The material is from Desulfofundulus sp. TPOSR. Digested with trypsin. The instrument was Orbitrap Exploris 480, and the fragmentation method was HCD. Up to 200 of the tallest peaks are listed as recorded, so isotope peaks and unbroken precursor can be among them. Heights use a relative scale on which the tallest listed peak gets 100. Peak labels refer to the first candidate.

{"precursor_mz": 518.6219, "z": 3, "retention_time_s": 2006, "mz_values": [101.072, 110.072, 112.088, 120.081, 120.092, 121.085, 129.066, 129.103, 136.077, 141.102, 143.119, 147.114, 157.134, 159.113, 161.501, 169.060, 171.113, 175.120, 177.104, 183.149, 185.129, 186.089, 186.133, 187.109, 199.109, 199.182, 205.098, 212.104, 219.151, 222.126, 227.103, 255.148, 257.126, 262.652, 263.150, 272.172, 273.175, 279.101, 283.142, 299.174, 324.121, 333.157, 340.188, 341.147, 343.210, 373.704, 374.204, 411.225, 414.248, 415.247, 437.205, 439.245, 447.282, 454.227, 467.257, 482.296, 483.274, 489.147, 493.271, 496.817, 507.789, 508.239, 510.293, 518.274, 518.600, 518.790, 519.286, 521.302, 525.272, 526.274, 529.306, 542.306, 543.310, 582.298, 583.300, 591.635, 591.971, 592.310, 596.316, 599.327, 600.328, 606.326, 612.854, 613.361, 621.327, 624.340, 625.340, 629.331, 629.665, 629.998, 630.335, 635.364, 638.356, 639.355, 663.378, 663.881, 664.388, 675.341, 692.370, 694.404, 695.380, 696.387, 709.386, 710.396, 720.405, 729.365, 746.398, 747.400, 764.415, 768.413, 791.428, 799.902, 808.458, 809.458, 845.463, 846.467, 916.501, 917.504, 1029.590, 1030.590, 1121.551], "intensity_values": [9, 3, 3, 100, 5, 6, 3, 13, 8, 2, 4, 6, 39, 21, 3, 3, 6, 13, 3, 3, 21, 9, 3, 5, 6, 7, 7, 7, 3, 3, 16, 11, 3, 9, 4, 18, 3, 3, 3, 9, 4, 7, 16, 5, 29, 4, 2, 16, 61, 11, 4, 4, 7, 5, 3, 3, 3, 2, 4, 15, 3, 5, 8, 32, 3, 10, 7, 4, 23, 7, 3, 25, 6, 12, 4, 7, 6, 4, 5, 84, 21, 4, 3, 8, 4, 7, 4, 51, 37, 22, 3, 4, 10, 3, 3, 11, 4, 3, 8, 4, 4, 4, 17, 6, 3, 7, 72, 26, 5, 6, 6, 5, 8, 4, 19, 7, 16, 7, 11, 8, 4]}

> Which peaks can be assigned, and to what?
ion	m/z
y1 +R	175.120
y2 +P	272.172
y3 +A	343.210
y4 +A	414.248
y5 +Q	542.306
y6 +G	599.327
y7 +F	746.398
y7++	373.704
y8 +V	845.463
y9 +A	916.501
y10 +L	1029.590
b2 +AL	185.129
b3 +N	299.174
b5 +PE	525.272
b6 +L	638.356
b7 +A	709.386
b8 +V	808.458
y2-NH3	255.148
y6-NH3	582.298
y7-NH3	729.365
b5-NH3	508.239
b6-NH3	621.327
b7-NH3	692.370
b8-NH3	791.428
a2	157.134
internal-AV-CO	143.119
internal-AV	171.113
internal-FG-CO	177.104
internal-GQ	186.089
internal-PE-CO	199.109
internal-FG	205.098
internal-NP	212.104
internal-PE	227.103
internal-GQA	257.126
internal-FGQ	333.157
internal-PEL	340.188
internal-NPE	341.147
internal-PELA	411.225
internal-PELAV	510.293
immonium Q	101.072
immonium R-NH3	112.088
immonium F	120.081
immonium F iso1	121.085
b2 iso1	186.133
y2 iso1	273.175
y7++ iso1	374.204
y4 iso1	415.247
b5 iso1	526.274
y5 iso1	543.310
y6-NH3 iso1	583.300
y6 iso1	600.328
b6 iso1	639.355
y7 iso1	747.400
b8 iso1	809.458
y8 iso1	846.467
y9 iso1	917.504
y10 iso1	1030.590

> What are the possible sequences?
ALNPELAVFGQAAPR, 99%

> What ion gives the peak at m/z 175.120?
The peak at m/z 175.120 is assigned to y1, which represents the last residue (R), charge 1+.

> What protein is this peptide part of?
Glutamate racemase (murI, A0A1M6J020, Desulfofundulus thermosubterraneus), residues 133 to 147.

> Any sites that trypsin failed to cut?
No missed sites.

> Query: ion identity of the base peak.
The signal at m/z 120.081 is annotated immonium F: the immonium ion of phenylalanine.